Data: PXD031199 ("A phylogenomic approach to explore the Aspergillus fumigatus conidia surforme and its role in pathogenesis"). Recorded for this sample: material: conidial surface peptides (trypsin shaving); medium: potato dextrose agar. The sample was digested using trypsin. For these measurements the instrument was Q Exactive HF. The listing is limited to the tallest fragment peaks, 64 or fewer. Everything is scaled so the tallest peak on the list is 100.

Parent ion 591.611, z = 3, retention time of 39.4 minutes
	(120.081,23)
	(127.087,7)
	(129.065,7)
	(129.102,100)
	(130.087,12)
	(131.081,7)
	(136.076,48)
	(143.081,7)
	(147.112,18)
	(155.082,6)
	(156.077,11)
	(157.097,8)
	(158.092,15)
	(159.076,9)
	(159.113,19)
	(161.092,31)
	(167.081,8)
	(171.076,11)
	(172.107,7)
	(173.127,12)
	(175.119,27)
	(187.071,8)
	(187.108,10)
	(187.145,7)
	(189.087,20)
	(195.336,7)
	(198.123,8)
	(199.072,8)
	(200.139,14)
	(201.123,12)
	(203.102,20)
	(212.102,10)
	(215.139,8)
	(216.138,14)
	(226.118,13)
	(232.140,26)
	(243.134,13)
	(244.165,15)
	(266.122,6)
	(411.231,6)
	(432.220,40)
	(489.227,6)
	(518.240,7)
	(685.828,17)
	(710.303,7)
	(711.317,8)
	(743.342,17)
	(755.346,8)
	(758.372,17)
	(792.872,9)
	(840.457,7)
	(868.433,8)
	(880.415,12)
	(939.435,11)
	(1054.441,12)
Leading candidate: TSVDYGNRGIYDAEGR
Confidence: 99%
Next best: nothing close
Molecular formula: C74H113N23O28 | Bonds covered: 8 of 15
Annotated peaks: 136.076: imm. Y | 158.092: y1-NH3 | 161.092: a2 | 171.076: b2-H2O | 175.119: y1 | 189.087: b2 | 232.140: y2 | 432.220: y4 | 685.828: y12²⁺ | 710.303: y6 | 743.342: y13²⁺ | 792.872: y14²⁺ | 880.415: y8